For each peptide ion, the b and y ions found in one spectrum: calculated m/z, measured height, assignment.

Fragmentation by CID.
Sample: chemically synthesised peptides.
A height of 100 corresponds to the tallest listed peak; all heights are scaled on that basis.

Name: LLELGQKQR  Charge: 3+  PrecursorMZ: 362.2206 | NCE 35
152.092 1 y2++
175.119 1 y1
216.140 1 y3++
227.175 10 b2
280.169 1 y4++
303.178 1 y2
308.680 2 y5++
356.218 1 b3
365.222 1 y6++
429.743 100 y7++
469.302 1 b4
486.285 30 y8++
526.324 1 b5
559.331 1 y4
616.353 1 y5
654.382 1 b6
729.437 1 y6
782.477 1 b7

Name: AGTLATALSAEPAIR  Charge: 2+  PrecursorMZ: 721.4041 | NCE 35
230.114 1 b3
288.203 1 y2
343.198 1 b4
359.240 1 y3
414.235 5 b5
428.748 1 y8++
456.293 100 y4
464.267 1 y9++
514.790 1 y10++
515.282 4 b6
550.309 8 y11++
585.336 70 y5
586.320 26 b7
606.851 2 y12++
656.373 64 y6
657.375 13 y13++
685.886 1 y14++
699.404 27 b8
743.405 90 y7
786.436 20 b9
856.489 61 y8
857.473 31 b10
927.526 24 y9
986.515 53 b11
1028.573 30 y10
1083.568 1 b12
1099.611 10 y11
1154.605 2 b13
1212.695 1 y12
1267.689 10 b14
1313.742 1 y13

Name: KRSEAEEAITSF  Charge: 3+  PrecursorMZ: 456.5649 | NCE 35
143.105 1 b2++
166.086 12 y1
251.143 1 b4++
253.118 11 y2
285.203 1 b2
286.661 1 b5++
354.166 3 y3
372.235 1 b3
415.704 1 b7++
451.222 1 b8++
467.250 1 y4
507.764 18 b9++
538.287 1 y5
558.288 43 b10++
572.315 1 b5
601.804 100 b11++
620.296 1 y11++
667.330 1 y6
701.358 1 b6
796.372 1 y7
830.400 1 b7
901.437 1 b8
996.452 1 y9
1014.521 1 b9

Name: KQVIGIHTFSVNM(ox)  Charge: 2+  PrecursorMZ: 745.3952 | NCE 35
257.161 5 b2
280.096 41 y2
320.213 1 b6++
356.229 13 b3
379.165 9 y3
426.189 2 y7++
439.266 2 b8++
466.197 19 y4
469.313 30 b4
511.242 4 y9++
512.801 7 b9++
526.335 8 b5
556.317 10 b10++
605.851 14 b11++
613.265 25 y5
617.318 6 y11++
639.419 83 b6
662.872 83 b12++
681.348 43 y12++
714.313 98 y6
776.478 44 b7
851.372 100 y7
877.525 28 b8
964.456 9 y8
1021.477 57 y9
1024.594 54 b9
1111.626 19 b10
1134.561 35 y10
1210.694 69 b11
1233.630 22 y11
1324.737 12 b12
1361.688 9 y12

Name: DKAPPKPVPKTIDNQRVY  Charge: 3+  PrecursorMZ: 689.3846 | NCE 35
219.129 1 y3++
244.129 3 b2
255.140 1 b5++
281.150 1 y2
283.158 1 y4++
315.166 6 b3
319.187 1 b6++
340.180 1 y5++
367.713 1 b7++
412.219 1 b4
417.248 1 b8++
437.251 1 y3
454.235 1 y7++
509.272 1 b5
529.821 3 b10++
565.309 1 y4
580.345 4 b11++
617.333 8 y10++
636.887 2 b12++
637.367 3 b6
666.867 3 y11++
679.352 16 y5
694.401 5 b13++
715.394 6 y12++
734.420 1 b7
751.422 1 b14++
779.441 4 y13++
794.379 8 y6
815.452 3 b15++
827.967 6 y14++
833.488 5 b8
876.494 100 y15++
893.502 2 b16++
907.463 5 y7
912.012 33 y16++
930.541 1 b9
943.036 1 b17++
1008.511 8 y8
1058.636 2 b10
1136.606 1 y9
1159.683 1 b11
1233.659 1 y10
1332.727 1 y11
1387.794 1 b13
1429.780 1 y12
1501.837 1 b14
1557.875 1 y13
1654.927 1 y14

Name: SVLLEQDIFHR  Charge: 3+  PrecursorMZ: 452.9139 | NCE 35
156.593 1 y2++
175.119 1 y1
187.108 8 b2
230.127 1 y3++
286.669 1 y4++
300.192 2 b3
312.178 1 y2
344.182 1 y5++
408.212 1 y6++
413.276 1 b4
459.246 1 y3
472.733 3 y7++
529.275 9 y8++
542.318 1 b5
572.330 1 y4
585.817 100 y9++
591.811 1 b10++
635.351 1 y10++
670.377 1 b6
687.357 1 y5
785.404 1 b7
815.416 1 y6
944.458 1 y7

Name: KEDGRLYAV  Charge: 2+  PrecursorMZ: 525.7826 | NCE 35
189.123 3 y2
258.145 4 b2
311.190 1 y5++
350.193 1 b6++
352.187 1 y3
373.172 15 b3
397.214 1 y7++
430.193 1 b4
431.725 25 b7++
465.271 1 y4
467.243 63 b8++
586.294 3 b5
621.372 1 y5
678.393 35 y6
699.378 5 b6
793.420 63 y7
862.442 8 b7
922.463 100 y8
933.479 7 b8

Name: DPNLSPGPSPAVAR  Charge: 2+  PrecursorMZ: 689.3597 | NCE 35
213.087 1 b2
246.156 1 y2
327.130 6 b3
345.224 1 y3
349.203 1 y7++
416.262 1 y4
426.240 3 y9++
440.214 16 b4
469.756 2 y10++
513.314 3 y5
526.298 1 y11++
527.246 48 b5
583.320 1 y12++
600.346 1 y6
624.299 1 b6
631.846 4 y13++
681.320 2 b7
697.399 4 y7
754.421 4 y8
778.373 1 b8
851.473 100 y9
865.405 1 b9
938.505 47 y10
962.458 1 b10
1033.495 1 b11
1051.589 3 y11
1132.563 1 b12
1165.632 1 y12
1203.600 1 b13

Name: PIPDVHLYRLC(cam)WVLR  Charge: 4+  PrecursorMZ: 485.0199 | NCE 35
144.605 1 y2++
175.119 1 y1
194.139 1 y3++
211.144 6 b2
287.179 1 y4++
288.203 1 y2
308.197 1 b3
330.179 1 b6++
364.538 1 b9+++
367.194 1 y5++
386.721 1 b7++
387.271 1 y3
389.215 1 y8+++
402.233 1 b10+++
423.224 7 b4
426.910 1 y9+++
455.576 1 b11+++
468.253 1 b8++
472.596 4 y10+++
501.787 1 y7++
505.619 56 y11+++
517.603 1 b12+++
522.292 1 b5
543.961 1 y12+++
546.303 1 b9++
550.626 1 b13+++
573.351 1 y4
576.312 100 y13+++
583.319 4 y8++
614.007 3 y14+++
639.861 10 y9++
659.351 1 b6
708.390 2 y10++
733.381 1 y5
757.924 1 y11++
772.435 1 b7
775.900 1 b12++
815.438 1 y12++
825.435 1 b13++
846.465 1 y6
863.964 1 y13++

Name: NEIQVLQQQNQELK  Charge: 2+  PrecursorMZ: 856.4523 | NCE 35
244.093 2 b2
260.197 4 y2
357.177 19 b3
389.239 11 y3
444.233 1 y7++
485.235 13 b4
508.262 1 y8++
517.298 11 y4
584.304 40 b5
614.338 5 y10++
631.341 36 y5
678.367 15 y11++
697.388 37 b6
734.910 42 y12++
759.400 37 y6
799.431 2 y13++
825.446 28 b7
887.458 61 y7
953.505 24 b8
1015.517 82 y8
1081.564 26 b9
1128.601 100 y9
1195.607 13 b10
1227.669 43 y10
1323.665 22 b11
1355.728 33 y11
1452.708 15 b12
1468.812 3 y12
1565.792 25 b13

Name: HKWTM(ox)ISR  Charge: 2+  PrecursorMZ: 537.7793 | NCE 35
175.119 5 y1
262.151 3 y2
266.161 26 b2
277.148 1 b4++
312.163 2 y5++
375.235 3 y3
405.202 3 y6++
407.207 2 b6++
450.723 2 b7++
452.240 13 b3
469.250 60 y7++
522.270 16 y4
553.288 2 b4
623.318 19 y5
700.324 2 b5
809.397 100 y6
813.408 3 b6
900.440 4 b7
937.492 8 y7

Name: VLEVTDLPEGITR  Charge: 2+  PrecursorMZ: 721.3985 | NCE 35
213.160 3 b2
276.167 7 y2
336.687 1 y6++
342.202 12 b3
389.251 2 y3
393.229 1 y7++
441.271 10 b4
446.272 4 y4
450.743 1 y8++
501.267 1 y9++
542.318 6 b5
550.801 1 y10++
575.315 2 y5
615.322 7 y11++
657.345 16 b6
671.864 6 y12++
672.367 100 y6
770.429 41 b7
785.452 22 y7
867.482 1 b8
900.479 31 y8
996.525 2 b9
1001.526 46 y9
1053.546 1 b10
1100.595 16 y10
1166.630 8 b11
1229.637 9 y11
1267.678 1 b12
1342.721 1 y12